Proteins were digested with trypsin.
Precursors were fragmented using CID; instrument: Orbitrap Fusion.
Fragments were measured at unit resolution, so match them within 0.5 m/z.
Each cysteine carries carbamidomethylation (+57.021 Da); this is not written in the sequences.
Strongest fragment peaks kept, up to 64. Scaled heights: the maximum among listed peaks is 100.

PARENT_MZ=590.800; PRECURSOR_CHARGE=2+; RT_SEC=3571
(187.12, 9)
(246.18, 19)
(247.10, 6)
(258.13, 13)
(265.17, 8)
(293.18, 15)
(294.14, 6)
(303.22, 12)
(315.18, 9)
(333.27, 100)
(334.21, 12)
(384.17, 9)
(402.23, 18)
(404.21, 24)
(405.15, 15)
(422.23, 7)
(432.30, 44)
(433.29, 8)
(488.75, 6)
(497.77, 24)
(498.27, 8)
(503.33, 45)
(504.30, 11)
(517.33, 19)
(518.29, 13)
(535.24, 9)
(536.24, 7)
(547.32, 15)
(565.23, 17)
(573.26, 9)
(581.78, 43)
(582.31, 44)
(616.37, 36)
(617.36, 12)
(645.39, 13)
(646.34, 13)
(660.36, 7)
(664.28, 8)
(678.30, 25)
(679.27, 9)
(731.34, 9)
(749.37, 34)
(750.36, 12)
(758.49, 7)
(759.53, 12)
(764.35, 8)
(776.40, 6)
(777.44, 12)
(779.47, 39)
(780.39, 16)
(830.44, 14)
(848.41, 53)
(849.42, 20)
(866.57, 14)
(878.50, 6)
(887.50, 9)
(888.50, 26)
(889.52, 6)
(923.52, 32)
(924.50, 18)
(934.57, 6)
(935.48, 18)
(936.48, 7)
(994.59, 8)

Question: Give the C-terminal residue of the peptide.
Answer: R = arginine.

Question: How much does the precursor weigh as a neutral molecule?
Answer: 1179.585 Da, where the mass equals 2 times (m/z − 1.00728).

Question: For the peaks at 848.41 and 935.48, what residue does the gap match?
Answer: The two peaks differ by 87.07; this matches serine (S), residue mass 87.03.

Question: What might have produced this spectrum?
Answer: DAAGSYLAVSAR
ID confidence: firm, 99%

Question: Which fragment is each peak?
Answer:
187.12,b2
246.18,y2
258.13,b3
315.18,b4
333.27,y3
384.17,b5-H2O
402.23,b5
432.30,y4
433.29,y4 isotope
488.75,y10-H2O 2+
497.77,y10 2+
503.33,y5
504.30,y5 isotope
547.32,b6-H2O
565.23,b6
581.78,prec-H2O 2+
616.37,y6
617.36,y6 isotope
660.36,b7-H2O
678.30,b7
679.27,b7 isotope
731.34,b8-H2O
749.37,b8
750.36,b8 isotope
779.47,y7
780.39,y7 isotope
830.44,b9-H2O
848.41,b9
849.42,b9 isotope
866.57,y8
923.52,y9
924.50,y9 isotope
935.48,b10
936.48,b10 isotope
994.59,y10

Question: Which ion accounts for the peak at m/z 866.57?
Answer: The identity of the m/z 866.57 peak is y8: the last 8 residues (SYLAVSAR), charge 1+.

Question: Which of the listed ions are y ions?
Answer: y2, y3, y4, y5, y6, y7, y8, y9 and y10.

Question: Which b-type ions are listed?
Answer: b2, b3, b4, b5, b6, b7, b8, b9 and b10.